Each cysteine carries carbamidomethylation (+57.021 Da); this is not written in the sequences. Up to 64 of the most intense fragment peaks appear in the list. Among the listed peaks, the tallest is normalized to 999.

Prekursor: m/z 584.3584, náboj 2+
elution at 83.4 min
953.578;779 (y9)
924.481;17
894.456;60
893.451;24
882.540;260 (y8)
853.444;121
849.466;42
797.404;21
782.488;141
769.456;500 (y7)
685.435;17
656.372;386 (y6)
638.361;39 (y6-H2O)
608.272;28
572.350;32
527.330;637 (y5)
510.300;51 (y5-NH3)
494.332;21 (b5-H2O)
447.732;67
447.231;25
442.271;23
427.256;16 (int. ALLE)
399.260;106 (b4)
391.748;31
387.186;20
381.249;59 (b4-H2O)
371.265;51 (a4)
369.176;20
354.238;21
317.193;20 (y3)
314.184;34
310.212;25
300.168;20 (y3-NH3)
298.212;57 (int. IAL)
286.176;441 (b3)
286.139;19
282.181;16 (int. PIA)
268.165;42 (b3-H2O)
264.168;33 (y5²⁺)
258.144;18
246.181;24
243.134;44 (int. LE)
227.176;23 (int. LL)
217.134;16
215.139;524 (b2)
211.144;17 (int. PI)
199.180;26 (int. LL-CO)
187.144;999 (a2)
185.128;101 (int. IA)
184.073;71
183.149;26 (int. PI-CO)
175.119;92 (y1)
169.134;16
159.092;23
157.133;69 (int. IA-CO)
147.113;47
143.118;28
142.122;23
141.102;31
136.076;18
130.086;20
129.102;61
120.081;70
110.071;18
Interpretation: TIALLEPIAAR
Conf.: 0.99
PTMs: none; Cleavages seen: 7 of 10; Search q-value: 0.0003; From protein: Histone deacetylase complex, SIN3 component (A0A0F7SGC4); Protein's organism: Phaffia rhodozyma

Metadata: The sample material stems from Phaffia rhodozyma. Sample details: strain: CBS 6938; material: cells; time: 12 h culture; extract: K-ε-GG ubiquitin remnant peptide enrichment. Enzymatic digestion was performed using trypsin. Which instrument and fragmentation? Q Exactive HF-X and HCD.